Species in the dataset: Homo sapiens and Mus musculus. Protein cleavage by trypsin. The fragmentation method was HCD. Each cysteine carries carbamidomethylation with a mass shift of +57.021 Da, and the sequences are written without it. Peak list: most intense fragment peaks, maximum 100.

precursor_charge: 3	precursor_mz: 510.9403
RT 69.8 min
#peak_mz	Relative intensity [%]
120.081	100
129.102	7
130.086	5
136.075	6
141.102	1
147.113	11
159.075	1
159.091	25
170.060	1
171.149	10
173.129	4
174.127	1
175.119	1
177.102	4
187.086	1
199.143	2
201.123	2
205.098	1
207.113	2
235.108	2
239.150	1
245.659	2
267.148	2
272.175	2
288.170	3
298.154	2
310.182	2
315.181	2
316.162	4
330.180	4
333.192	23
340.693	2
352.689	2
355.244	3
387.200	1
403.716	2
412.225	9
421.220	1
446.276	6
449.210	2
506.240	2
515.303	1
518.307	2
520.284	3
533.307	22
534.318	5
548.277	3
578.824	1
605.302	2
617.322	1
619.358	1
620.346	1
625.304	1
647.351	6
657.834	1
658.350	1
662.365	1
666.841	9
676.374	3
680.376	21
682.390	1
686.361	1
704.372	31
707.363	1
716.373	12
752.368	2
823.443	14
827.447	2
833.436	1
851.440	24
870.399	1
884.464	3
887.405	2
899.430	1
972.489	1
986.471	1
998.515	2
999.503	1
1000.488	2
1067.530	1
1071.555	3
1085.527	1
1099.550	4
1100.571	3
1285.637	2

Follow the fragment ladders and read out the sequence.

Precursor m/z 510.9403, charge 3+, neutral mass 1529.799 Da.

y series, C-terminal residue first, counted from water plus a proton (19.018):
y1 147.113: +128.095 = K
y2 333.192: +186.079 = W
y3 446.276: +113.084 = L/I
y4 533.307: +87.031 = S
y5 680.376: +147.069 = F
y6 827.447: +147.071 = F
y7 884.464: +57.017 = G
What remains between the final y ion and the whole peptide (MH+)? 646.34 = residues left unassigned

Start at 1.007 (a proton) and follow the b series from the N-terminus:
b2 199.143: +198.136 = perhaps V + V
b3 355.244: +156.101 = R
b4 518.307: +163.063 = Y
b5 647.351: +129.044 = E
b6 704.372: +57.021 = G
b7 851.440: +147.068 = F
b8 998.515: +147.075 = F

These steps get as far as (198.136 Da)RYEGFFSLWK, leaving the gaps open. I and L are not distinguished.

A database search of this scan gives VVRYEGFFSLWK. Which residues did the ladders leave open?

198.136 Da is VV, whose residues add up to 198.137.
The whole peptide comes to 1529.803 Da, against 1529.799 measured.

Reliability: 99%
Labelled peaks:
120.081  imm(F)
704.372  b6
159.091  imm(W)
851.440  b7
333.192  y2
533.307  y4
680.376  y5
823.443  a7
716.373  y11²⁺
147.113  y1
171.149  a2
666.841  y10²⁺
129.102  y1-H2O
446.276  y3
647.351  b5
136.075  imm(Y)
130.086  y1-NH3
177.102  int GF-CO
173.129  int SL-CO
316.162  y2-NH3
884.464  y7
355.244  b3
676.374  a6
235.108  int FS
340.693  y5²⁺
207.113  int FS-CO
201.123  int SL
199.143  b2
315.181  y2-H2O
518.307  b4
998.515  b8
352.689  b6²⁺
449.210  int RYE
827.447  y6
686.361  b6-H2O
707.363  y11-H2O²⁺
205.098  int GF
657.834  y10-H2O²⁺
1067.530  b9-H2O
619.358  a5
387.200  int SLW
833.436  b7-H2O
662.365  y5-H2O